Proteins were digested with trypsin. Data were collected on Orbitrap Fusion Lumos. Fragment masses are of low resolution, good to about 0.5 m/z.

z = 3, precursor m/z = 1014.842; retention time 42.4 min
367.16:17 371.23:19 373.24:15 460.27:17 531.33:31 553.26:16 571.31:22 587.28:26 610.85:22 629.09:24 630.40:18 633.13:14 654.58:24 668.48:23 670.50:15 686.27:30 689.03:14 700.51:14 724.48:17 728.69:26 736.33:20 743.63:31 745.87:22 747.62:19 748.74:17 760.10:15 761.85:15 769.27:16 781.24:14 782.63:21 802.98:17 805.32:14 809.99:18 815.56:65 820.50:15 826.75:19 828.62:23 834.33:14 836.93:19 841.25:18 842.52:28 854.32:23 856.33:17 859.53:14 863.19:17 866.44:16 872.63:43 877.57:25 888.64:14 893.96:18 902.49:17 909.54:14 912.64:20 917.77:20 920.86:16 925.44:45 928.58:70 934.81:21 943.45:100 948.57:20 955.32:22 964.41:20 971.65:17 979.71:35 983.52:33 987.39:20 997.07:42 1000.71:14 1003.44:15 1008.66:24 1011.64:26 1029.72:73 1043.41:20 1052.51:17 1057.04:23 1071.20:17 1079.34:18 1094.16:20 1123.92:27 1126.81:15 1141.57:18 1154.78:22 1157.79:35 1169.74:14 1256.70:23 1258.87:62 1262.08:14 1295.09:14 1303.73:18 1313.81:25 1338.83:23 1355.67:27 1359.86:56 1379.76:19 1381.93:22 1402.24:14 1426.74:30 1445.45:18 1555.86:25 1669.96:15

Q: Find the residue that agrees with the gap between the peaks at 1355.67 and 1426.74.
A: The two peaks differ by 71.07; this matches alanine (A), residue mass 71.04.

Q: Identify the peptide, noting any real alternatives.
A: TGVDPDTGEAPESVAEQTTQTLANVATVLK
Reliability: almost certain

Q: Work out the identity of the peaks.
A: 460.27: y4 | 531.33: y5 | 630.40: y6 | 815.56: y8 | 928.58: y9 | 1029.72: y10 | 1157.79: y11 | 1258.87: y12 | 1359.86: y13 | 373.24: b4 | 686.27: b7 | 872.63: b9 | 1355.67: b14 | 1426.74: b15 | 842.52: b17++ | 925.44: b10-H2O | 943.45: b10 or b19++ | 1256.70: b13 or b25++

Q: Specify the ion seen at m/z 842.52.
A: m/z 842.52 is due to b17++, that is, the first 17 residues (TGVDPDTGEAPESVAEQ), charge 2+.

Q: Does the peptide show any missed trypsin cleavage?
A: No missed sites.